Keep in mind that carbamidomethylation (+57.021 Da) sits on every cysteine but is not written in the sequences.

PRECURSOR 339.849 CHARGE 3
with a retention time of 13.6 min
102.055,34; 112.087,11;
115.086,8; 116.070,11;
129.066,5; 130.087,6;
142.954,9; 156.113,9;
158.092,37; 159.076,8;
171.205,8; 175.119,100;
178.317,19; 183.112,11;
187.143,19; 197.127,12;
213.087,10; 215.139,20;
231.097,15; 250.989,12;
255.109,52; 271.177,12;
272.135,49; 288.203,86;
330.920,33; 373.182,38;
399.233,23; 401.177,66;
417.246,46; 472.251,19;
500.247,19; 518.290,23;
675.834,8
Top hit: DREVTEIR
Probability: 99%
Other candidates: none
Mods: none
Elemental formula: C41H72N14O16
Explained intensity: 76%
Bond coverage: 6 of 7
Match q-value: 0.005
Neutral mass: 1016.525 Da
Order not fixed by the main ion series: D1-R2
Annotated peaks:
- y1 +R, 175.12
- y2 +I, 288.20
- y3 +E, 417.25
- y4 +T, 518.29
- b2 +DR, 272.14
- b3 +E, 401.18
- b4 +V, 500.25
- y1-NH3, 158.09
- y2-NH3, 271.18
- y3-H2O, 399.23
- b2-NH3, 255.11
- a3, 373.18
- a4, 472.25
- internal-TE-H2O, 213.09
- internal-TE, 231.10
- imm. E, 102.06
- imm. R-NH3, 112.09

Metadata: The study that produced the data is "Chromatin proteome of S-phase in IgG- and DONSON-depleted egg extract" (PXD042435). Taxonomy: Xenopus laevis. Chromatin isolated, run 1 cm on 5-20% gradient gel, cut into 10 bands, in-gel trypsin digestion, nano LC-MS/MS 30 min gradient on Orbitrap Fusion Lumos, data-dependent acquisition. Sample conditions: material: egg extract replicating chromatin; fraction: band 08. The protein sample was treated with trypsin for digestion. Recorded on Orbitrap Fusion Lumos.